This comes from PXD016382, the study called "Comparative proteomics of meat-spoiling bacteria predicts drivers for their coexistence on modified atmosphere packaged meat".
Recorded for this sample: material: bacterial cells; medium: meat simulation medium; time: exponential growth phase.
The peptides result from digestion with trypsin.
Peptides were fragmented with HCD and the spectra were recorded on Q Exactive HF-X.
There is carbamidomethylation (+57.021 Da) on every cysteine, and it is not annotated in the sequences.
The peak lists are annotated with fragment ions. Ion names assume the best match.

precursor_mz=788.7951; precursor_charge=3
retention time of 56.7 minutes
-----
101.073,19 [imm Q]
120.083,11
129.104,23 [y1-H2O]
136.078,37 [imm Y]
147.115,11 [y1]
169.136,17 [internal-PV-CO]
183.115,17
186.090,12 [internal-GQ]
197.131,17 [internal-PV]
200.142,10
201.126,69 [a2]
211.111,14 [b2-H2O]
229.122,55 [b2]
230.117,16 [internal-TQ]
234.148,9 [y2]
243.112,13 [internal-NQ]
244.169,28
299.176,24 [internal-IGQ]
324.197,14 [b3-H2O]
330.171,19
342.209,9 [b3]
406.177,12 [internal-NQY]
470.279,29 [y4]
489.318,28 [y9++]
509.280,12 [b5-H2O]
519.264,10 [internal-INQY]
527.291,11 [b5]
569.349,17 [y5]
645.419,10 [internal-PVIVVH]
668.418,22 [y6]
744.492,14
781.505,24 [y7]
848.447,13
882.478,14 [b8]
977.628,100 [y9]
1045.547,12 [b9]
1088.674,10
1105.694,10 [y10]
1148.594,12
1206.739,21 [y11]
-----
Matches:
1. EVIGQINQYLTQPVIVVHVSK, probability 99%
Matched intensity: 84% | Backbone bonds with an ion: 14 of 20 | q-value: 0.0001 | Measured neutral mass: 2363.363 Da